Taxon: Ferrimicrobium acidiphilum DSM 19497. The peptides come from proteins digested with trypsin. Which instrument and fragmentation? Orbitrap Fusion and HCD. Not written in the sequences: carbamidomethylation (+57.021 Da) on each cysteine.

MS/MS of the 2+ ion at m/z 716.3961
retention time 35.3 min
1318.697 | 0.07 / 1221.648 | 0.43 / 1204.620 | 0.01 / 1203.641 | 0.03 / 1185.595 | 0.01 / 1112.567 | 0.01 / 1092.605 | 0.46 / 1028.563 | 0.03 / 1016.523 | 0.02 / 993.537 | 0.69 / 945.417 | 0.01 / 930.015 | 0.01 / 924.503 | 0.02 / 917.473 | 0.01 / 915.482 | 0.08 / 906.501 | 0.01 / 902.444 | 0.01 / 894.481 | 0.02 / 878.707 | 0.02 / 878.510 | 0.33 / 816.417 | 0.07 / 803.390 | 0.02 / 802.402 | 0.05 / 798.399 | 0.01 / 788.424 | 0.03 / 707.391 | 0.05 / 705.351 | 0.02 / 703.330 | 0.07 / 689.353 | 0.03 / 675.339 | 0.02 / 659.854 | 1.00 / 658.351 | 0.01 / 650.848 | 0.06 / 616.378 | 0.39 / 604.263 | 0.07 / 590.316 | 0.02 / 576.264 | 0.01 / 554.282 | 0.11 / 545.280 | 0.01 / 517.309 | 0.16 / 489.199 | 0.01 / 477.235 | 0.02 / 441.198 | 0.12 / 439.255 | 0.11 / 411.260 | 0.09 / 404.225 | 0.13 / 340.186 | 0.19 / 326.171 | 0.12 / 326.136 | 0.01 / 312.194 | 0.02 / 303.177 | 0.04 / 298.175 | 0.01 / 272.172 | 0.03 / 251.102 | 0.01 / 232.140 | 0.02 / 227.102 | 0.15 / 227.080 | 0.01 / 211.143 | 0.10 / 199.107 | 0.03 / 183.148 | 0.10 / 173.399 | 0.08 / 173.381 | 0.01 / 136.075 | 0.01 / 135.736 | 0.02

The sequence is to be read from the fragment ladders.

For precursor m/z 716.3961 and charge 2+: neutral mass 1430.778 Da.

y series, reading in from the C-terminus, initial value water plus a proton (19.018):
y2 232.140: +213.122 = perhaps G + R, or N + V (order unknown)
y3 303.177: +71.037 = A
y4 404.225: +101.048 = T
y5 517.309: +113.084 = L/I
y6 616.378: +99.069 = V
y8 878.510: +262.132 = perhaps V + Y (order unknown)
y9 993.537: +115.027 = D
y10 1092.605: +99.068 = V
y11 1221.648: +129.043 = E
y12 1318.697: +97.049 = P
Taking the last y ion from MH+ leaves 113.09 = L/I

b fragments, read from the N-terminus, starting with one proton (1.007):
b2 211.143: +210.136 = perhaps L/I + P (order unknown)
b3 340.186: +129.043 = E
b4 439.255: +99.069 = V
b5 554.282: +115.027 = D
b7 816.417: +262.135 = perhaps V + Y (order unknown)
b8 915.482: +99.065 = V
b9 1028.563: +113.081 = L/I

Partial sequence: LPEVD{262.135}VLTA{213.122}. Leu and Ile weigh the same, so both are written L.

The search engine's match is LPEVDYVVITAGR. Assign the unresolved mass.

YV weighs 262.132, for the gap of 262.135.
GR weighs 213.123, for the gap of 213.122.
Peptide mass: 1430.777 Da (calculated).

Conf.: near certain, 99%
Assignments:
232.140,y2
303.177,y3
404.225,y4
517.309,y5
616.378,y6
878.510,y8
993.537,y9
1092.605,y10
1221.648,y11
1318.697,y12
659.854,y12²⁺
211.143,b2
340.186,b3
439.255,b4
554.282,b5
816.417,b7
915.482,b8
1028.563,b9
1203.641,y11-H2O
1204.620,y11-NH3
650.848,y12-H2O²⁺
798.399,b7-H2O
183.148,a2
312.194,a3
411.260,a4
788.424,a7
707.391,precursor-H2O²⁺
199.107,int. PE-CO
227.102,int. PE
326.171,int. PEV
441.198,int. PEVD
477.235,int. VDYV
604.263,int. PEVDY
703.330,int. PEVDYV
136.075,Imm-Y